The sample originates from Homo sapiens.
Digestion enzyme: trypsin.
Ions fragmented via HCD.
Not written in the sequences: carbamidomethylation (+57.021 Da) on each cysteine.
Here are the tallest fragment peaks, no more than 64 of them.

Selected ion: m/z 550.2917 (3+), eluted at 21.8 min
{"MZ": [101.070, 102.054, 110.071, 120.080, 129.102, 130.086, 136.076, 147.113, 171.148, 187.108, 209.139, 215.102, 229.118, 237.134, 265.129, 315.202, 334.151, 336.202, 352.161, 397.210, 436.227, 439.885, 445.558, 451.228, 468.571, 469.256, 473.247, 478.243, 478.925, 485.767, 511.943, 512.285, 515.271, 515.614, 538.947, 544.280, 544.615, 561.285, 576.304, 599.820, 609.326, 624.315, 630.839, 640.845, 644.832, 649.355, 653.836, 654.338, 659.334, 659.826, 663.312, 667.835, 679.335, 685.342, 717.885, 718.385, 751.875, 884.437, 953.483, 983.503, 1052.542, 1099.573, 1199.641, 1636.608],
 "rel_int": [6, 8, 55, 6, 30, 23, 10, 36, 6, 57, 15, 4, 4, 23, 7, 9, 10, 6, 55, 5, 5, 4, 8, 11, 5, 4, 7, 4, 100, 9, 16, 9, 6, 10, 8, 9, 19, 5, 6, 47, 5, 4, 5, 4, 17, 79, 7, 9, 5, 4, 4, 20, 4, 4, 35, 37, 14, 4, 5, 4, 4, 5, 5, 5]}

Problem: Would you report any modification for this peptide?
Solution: No, nothing to report.

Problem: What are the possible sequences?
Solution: DVHVVEFHRQSPAK
ID confidence: 99%
Not ruled out: nothing close

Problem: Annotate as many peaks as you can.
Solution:
- y(12)^3, 478.925
- y(11)^2, 649.355
- a(2), 187.108
- imm(H), 110.071
- b(3), 352.161
- y(10)^2, 599.820
- y(12)^2 isotope, 718.385
- y(1), 147.113
- y(12)^2, 717.885
- y(1)-H2O, 129.102
- VH internal, 237.134
- y(1)-NH3, 130.086
- b(11)^2, 667.835
- prec-NH3^3, 544.615
- y(13)^3, 511.943
- VH-CO internal, 209.139
- b(13)^2, 751.875
- b(4), 451.228
- b(3)-H2O, 334.151
- y(3), 315.202
- y(8)^2, 485.767
- y(5)-H2O, 512.285
- prec-H2O^3, 544.280
- imm(E), 102.054
- imm(Q), 101.070
- VHV internal, 336.202
- imm(F), 120.080
- y(8)-NH3, 953.483
- y(9), 1099.573
- b(10)^2, 624.315
- y(11)-NH3^2, 640.845
- b(6), 679.335
- VE internal, 229.118
- b(2), 215.102